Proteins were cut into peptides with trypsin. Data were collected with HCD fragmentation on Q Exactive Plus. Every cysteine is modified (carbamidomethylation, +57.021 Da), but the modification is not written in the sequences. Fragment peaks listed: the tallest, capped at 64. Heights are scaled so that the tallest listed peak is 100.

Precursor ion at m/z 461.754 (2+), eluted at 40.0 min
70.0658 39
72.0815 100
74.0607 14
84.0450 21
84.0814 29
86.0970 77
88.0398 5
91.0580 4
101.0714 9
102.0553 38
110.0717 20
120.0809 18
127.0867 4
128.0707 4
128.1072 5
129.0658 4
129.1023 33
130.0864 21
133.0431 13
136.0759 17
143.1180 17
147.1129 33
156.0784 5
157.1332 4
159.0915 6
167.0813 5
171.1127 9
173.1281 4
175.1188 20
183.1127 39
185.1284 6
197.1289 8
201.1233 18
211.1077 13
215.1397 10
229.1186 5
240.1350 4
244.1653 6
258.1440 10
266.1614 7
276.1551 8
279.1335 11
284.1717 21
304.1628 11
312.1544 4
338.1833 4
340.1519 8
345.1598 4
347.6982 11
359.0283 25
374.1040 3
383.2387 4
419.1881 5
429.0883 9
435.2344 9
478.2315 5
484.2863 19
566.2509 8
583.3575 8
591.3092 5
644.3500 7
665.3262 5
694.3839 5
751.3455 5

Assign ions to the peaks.
  72.0815 immonium V
  74.0607 immonium T
  84.0450 a1
  84.0814 immonium K-NH3
  101.0714 immonium Q
  102.0553 immonium E
  110.0717 immonium H
  129.1023 y1-H2O
  130.0864 y1-NH3
  147.1129 y1
  183.1127 a2
  211.1077 b2
  266.1614 y2-H2O
  284.1717 y2
  312.1544 a3
  338.1833 internal TVH
  340.1519 b3
  347.6982 y6-H2O++
  383.2387 y3
  484.2863 y4
  583.3575 y5
  694.3839 y6-H2O

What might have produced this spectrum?
[Gln->pyro-Glu]-QVEVTVHK - 99%

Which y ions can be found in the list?
y1, y2, y3, y4 and y5.

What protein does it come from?
Plectin (PLEC, Q15149), residues 954 to 961.

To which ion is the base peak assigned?
You are looking at immonium V at m/z 72.0815, which corresponds to the immonium ion of valine.